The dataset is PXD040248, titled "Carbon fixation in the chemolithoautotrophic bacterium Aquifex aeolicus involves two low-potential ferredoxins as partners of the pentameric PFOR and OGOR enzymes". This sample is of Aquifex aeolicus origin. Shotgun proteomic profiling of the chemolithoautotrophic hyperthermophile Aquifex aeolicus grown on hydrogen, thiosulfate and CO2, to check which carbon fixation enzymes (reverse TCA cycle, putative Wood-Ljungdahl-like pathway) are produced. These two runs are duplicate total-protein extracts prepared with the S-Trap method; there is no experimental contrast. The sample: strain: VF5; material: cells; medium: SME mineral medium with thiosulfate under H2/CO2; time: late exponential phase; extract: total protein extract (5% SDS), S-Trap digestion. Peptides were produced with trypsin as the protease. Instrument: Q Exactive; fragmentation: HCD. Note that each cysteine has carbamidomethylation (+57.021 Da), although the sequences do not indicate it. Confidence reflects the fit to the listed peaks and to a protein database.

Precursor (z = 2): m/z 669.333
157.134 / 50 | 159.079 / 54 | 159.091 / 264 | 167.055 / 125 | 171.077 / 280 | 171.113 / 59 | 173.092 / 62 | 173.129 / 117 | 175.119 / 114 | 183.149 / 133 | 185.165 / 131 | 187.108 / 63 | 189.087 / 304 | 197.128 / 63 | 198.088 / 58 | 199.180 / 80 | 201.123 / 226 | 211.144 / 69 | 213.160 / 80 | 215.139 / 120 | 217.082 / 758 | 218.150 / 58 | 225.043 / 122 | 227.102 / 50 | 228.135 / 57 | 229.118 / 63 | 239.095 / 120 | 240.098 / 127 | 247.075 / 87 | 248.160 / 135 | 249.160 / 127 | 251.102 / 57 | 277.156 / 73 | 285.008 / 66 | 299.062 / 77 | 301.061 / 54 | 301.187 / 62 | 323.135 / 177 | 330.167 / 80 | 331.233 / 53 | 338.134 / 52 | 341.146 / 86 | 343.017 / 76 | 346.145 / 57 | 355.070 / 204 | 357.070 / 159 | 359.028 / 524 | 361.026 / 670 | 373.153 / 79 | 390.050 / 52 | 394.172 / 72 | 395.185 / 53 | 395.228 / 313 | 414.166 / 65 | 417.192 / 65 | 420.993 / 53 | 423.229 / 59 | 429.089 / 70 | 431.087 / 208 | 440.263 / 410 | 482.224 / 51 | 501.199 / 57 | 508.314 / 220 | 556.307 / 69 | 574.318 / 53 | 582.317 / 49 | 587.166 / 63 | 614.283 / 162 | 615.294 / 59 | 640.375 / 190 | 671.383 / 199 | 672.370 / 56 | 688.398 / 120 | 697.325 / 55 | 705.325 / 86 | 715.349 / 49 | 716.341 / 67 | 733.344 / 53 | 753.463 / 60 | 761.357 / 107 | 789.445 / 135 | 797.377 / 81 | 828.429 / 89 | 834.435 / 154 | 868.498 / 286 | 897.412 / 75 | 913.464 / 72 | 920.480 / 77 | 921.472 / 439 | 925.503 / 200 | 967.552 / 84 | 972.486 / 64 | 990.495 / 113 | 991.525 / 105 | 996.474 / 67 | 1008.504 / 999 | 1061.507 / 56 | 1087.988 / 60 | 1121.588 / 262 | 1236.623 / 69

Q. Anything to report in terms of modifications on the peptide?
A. None to report.

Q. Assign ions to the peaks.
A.
m/z 248.16: y2+ +TK
m/z 395.23: y3+ +F
m/z 508.31: y4+ +L
m/z 671.38: y5+ +Y
m/z 834.44: y6+ +Y
m/z 921.47: y7+ +S
m/z 1008.50: y8+ +S
m/z 1121.59: y9+ +I
m/z 1236.62: y10+ +D
m/z 217.08: b2+ +TD
m/z 330.17: b3+ +I
m/z 417.19: b4+ +S
m/z 990.50: y8-H2O+
m/z 189.09: a2+
m/z 338.13: int. SSY
m/z 414.17: int. SYY
m/z 501.20: int. SSYY

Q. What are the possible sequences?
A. TDISSYYLFTK
Match confidence: 99%

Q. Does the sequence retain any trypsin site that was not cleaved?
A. None were missed.

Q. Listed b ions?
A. b2, b3 and b4.

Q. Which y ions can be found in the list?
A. y2, y3, y4, y5, y6, y7, y8, y9 and y10.